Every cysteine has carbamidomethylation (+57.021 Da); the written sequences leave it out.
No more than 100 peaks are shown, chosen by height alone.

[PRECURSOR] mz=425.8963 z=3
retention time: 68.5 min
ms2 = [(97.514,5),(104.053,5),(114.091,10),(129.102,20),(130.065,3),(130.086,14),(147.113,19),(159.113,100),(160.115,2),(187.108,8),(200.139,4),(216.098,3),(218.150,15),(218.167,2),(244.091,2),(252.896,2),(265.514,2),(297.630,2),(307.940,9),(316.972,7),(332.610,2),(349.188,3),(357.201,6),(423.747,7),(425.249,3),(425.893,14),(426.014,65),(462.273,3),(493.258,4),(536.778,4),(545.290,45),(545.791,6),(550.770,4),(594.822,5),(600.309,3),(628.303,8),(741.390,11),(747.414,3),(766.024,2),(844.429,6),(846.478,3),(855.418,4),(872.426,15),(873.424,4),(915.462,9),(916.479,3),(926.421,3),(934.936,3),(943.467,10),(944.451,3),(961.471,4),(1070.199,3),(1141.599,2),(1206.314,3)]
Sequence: SVNEVREIMAK
Confidence: firm, 99%
Theoretical neutral mass: 1274.6653 Da
Precursor mass error: +1.4 ppm
Matched intensity: 56%
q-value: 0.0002
Observed mass: 1274.667 Da
Stretches of unproven order: N3-E4, R6-E7
Annotation: a2 at 159.11, y9++ at 545.29, y1-H2O at 129.10, y1 at 147.11, y2 at 218.15, y1-NH3 at 130.09, precursor+++ at 425.89, b2 at 187.11, y7++ at 423.75, y9++ M+1 at 545.79, y10++ at 594.82, imm(M) at 104.05, y2-H2O at 200.14, y9-NH3++ at 536.78, internal-NE-CO at 216.10, y7 at 846.48, y4 at 462.27, y3 at 349.19, y6 at 747.41, internal-NE at 244.09, a2 M+1 at 160.12

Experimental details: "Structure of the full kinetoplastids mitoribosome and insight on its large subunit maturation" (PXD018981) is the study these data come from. Species in the dataset: Leishmania tarentolae and Trypanosoma cruzi cruzi. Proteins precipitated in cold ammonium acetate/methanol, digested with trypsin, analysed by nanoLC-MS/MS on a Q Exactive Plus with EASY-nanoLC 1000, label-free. Proteins were subjected to digestion with trypsin.